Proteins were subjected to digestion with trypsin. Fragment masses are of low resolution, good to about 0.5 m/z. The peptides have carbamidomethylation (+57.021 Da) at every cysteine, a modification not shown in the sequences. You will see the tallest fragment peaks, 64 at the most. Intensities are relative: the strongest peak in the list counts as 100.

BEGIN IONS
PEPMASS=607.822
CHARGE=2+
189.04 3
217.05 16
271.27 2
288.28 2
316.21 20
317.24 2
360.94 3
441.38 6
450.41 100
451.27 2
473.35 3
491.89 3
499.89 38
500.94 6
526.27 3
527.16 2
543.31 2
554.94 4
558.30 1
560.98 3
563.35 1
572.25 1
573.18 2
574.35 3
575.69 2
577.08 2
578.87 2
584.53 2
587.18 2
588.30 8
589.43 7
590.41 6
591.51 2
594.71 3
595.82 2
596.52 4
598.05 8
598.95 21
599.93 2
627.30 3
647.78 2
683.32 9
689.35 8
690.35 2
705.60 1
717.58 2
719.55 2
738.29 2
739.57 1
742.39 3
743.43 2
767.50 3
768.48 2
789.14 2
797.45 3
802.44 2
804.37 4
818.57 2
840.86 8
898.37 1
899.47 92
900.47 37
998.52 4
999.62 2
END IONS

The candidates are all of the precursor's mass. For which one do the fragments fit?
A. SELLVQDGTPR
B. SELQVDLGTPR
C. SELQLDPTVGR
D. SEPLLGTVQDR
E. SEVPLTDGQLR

SEVPLTDGQLR, labeled E. Looking at matched b and y ions, we get 3 for A, 4 for B, 3 for C, 5 for D and 14 for E.

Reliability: 99%
Peak identities:
450.41,y8^2+
899.47,y8
499.89,y9^2+
900.47,y8 isotope
598.95,precursor-18^2+
316.21,b3
217.05,b2
588.30,y5
689.35,y6
998.52,y9
473.35,y4
189.04,a2
526.27,b5
627.30,b6
742.39,b7
802.44,y7
690.35,y6 isotope
999.62,y9 isotope